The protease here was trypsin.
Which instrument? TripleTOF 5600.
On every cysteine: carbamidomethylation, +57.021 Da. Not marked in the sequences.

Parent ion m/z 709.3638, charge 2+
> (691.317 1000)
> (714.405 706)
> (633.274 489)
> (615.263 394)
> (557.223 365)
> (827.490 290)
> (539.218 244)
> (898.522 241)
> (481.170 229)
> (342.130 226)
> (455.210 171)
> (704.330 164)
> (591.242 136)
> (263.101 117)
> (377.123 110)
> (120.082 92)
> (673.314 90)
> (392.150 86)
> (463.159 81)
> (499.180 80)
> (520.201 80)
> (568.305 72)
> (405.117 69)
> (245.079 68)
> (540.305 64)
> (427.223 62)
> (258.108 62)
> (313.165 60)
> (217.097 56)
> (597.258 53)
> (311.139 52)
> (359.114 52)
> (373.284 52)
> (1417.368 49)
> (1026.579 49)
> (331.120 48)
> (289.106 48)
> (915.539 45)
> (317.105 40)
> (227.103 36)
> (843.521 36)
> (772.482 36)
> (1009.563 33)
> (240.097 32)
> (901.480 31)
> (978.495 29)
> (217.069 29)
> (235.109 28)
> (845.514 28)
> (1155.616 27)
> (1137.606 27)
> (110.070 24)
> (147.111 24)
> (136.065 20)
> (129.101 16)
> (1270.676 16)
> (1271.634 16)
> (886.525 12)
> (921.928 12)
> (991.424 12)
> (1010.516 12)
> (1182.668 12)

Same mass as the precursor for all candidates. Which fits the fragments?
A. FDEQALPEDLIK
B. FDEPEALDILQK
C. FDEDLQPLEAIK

It's A: FDEQALPEDLIK.

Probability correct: 99%
Peak labels: {"immonium F": 120.082, "y1": 147.111, "a2": 235.109, "b2": 263.101, "internal PED": 342.130, "y3": 373.284, "b3": 392.150, "b4": 520.201, "b5": 591.242, "b6": 704.330, "y6": 714.405, "y7": 827.490, "y8": 898.522, "y9-NH3": 1009.563, "y9": 1026.579, "y10-H2O": 1137.606, "y10": 1155.616, "y11": 1270.676, "b11": 1271.634}